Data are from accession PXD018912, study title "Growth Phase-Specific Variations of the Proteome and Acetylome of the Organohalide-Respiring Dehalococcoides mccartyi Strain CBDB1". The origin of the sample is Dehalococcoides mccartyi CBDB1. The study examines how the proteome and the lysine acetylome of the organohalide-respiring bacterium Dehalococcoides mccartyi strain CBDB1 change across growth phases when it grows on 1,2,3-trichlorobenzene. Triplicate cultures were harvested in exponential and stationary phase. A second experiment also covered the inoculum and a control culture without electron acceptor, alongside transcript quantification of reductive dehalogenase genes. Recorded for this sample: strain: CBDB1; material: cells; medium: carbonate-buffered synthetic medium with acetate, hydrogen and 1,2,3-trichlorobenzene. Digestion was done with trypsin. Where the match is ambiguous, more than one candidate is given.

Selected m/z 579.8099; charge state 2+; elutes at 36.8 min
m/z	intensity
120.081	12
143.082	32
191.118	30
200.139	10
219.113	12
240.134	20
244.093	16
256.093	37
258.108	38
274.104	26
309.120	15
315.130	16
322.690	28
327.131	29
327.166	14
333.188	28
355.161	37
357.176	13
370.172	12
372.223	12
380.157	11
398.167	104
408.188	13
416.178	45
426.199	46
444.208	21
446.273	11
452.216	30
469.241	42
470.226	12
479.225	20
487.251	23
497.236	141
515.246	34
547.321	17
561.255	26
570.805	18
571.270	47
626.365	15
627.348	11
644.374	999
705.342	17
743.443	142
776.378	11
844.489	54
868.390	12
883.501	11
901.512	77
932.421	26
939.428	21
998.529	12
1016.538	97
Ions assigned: 333.188 y3 +TGR; 446.273 y4 +I; 547.321 y5 +T; 644.374 y6 +P; 322.690 y6++; 743.443 y7 +V; 372.223 y7++; 844.489 y8 +T; 901.512 y9 +G; 1016.538 y10 +D; 143.082 b2 +AA; 258.108 b3 +D; 315.130 b4 +G; 416.178 b5 +T; 515.246 b6 +V; 626.365 y6-H2O; 627.348 y6-NH3; 883.501 y9-H2O; 998.529 y10-H2O; 398.167 b5-H2O; 497.236 b6-H2O; 487.251 a6; 570.805 prec-H2O++; 244.093 internal ADG; 256.093 internal DGT-H2O; 274.104 internal DGT
Peptide: AADGTVPTITGR
Confidence in the match: high
Alternative assignments: n/a
Molecular formula: C48H83N15O18; Mass error: +1.0 ppm; Share of listed intensity explained: 79%; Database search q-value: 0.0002; Taxon: Dehalococcoides mccartyi; Precursor neutral mass: 1157.605 Da